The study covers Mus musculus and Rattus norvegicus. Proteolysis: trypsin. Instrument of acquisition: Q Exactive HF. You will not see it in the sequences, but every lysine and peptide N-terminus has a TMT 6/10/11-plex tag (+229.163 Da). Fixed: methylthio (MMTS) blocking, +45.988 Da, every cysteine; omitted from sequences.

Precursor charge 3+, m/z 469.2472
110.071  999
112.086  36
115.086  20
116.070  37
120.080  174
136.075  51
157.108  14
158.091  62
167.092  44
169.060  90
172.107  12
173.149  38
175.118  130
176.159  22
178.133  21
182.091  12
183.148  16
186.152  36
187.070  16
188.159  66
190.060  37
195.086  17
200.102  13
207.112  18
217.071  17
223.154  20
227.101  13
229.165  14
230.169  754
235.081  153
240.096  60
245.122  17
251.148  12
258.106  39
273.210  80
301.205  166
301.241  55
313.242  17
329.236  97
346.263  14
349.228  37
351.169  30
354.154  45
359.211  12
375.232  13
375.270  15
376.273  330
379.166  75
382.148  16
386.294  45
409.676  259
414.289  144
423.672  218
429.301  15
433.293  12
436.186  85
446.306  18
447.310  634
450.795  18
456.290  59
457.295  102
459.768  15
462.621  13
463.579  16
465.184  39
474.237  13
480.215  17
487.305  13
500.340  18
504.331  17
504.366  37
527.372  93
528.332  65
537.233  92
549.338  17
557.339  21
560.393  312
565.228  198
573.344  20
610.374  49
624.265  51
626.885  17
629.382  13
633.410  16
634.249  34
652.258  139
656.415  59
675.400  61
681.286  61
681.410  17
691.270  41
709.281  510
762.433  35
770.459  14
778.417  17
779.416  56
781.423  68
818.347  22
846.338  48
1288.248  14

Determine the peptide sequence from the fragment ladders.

Precursor (3+) at m/z 469.2472: neutral mass 1404.720 Da.

From a start of water plus a proton (19.018), the y ions read from the C-terminal end:
y1 376.273: +357.255 = K(+229.16)
y2 447.310: +71.037 = A
y3 560.393: +113.083 = L/I
Last y -> MH+ (whole peptide): 845.33 = unidentified residues

b series, read from the N-terminus, beginning at a proton (1.007):
b1 379.166: +378.159 = C(+45.99) with the terminal +229.16
b2 436.186: +57.020 = G
b3 565.228: +129.042 = E
b4 652.258: +87.030 = S
b5 709.281: +57.023 = G
b6 846.338: +137.057 = H
The whole peptide (MH+ - H2O) lies 541.38 above the last b ion, matching unidentified residues

The peptide in the match is CGESGHLAK, at 1404.726 Da by calculation. Caveat: nothing in these steps tells L from I.

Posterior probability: 0.99
Fragment matches: immonium H (110.071), int GH-CO (167.092), int GE-H2O (169.060), int GE (187.070), int GH (195.086), int HL-CO (223.154), whole tag (230.169), int HL (251.148), y4²⁺ (349.228), a1 (351.169), y1 (376.273), b1 (379.166), b6²⁺ (423.672), y2-H2O (429.301), b2 (436.186), y2 (447.310), b7²⁺ (480.215), a3 (537.233), y3 (560.393), b3 (565.228), a4 (624.265), b4-H2O (634.249), b4 (652.258), a5 (681.286), b5-H2O (691.270), b5 (709.281), a6 (818.347), b6 (846.338)